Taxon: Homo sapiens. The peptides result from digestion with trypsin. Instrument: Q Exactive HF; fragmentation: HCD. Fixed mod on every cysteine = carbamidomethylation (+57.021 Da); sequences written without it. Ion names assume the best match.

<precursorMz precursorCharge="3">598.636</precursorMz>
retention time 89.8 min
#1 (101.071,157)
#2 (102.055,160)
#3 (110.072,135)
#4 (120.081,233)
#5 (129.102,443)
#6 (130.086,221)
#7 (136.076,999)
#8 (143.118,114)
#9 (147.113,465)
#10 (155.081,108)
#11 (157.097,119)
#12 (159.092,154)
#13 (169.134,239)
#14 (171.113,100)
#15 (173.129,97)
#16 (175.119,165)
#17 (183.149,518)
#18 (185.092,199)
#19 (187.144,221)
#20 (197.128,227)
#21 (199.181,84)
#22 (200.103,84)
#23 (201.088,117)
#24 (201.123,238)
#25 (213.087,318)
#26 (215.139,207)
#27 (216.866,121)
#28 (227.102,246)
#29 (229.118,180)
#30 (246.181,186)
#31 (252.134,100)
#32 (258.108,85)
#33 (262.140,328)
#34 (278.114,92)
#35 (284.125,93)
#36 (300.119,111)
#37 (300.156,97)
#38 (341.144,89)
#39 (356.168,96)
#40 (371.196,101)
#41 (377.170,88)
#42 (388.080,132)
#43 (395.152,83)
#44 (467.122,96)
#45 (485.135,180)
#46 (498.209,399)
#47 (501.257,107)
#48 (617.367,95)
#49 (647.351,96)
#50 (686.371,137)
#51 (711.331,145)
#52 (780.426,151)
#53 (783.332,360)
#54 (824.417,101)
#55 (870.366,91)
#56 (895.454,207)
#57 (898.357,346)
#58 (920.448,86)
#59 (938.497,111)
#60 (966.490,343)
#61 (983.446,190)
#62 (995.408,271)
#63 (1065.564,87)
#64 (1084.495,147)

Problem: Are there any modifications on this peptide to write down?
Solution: No modification to report.

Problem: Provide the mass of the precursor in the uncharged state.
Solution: 1792.886 Da, from (m/z − 1.00728) × 3.

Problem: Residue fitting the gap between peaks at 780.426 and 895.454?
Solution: Observed 115.028, residue mass 115.027, matched to aspartate (D).

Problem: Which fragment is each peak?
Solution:
y1	147.113
y5	617.367
y6	780.426
y7	895.454
y8	966.490
y9	1065.564
b2	229.118
b3	300.156
b4	371.196
y1-H2O	129.102
y1-NH3	130.086
b7-H2O	711.331
a2	201.123
imm Q	101.071
imm E	102.055
imm Y	136.076

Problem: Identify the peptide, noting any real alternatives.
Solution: VEAAQETVADYQQTIK
Confidence: 0.99

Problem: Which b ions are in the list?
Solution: b2, b3 and b4.

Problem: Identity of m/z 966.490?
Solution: Assignment for m/z 966.490: y8, i.e. the last 8 residues (ADYQQTIK), charge 1+.

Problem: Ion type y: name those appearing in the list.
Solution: y1, y5, y6, y7, y8 and y9.

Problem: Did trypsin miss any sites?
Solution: Zero missed sites.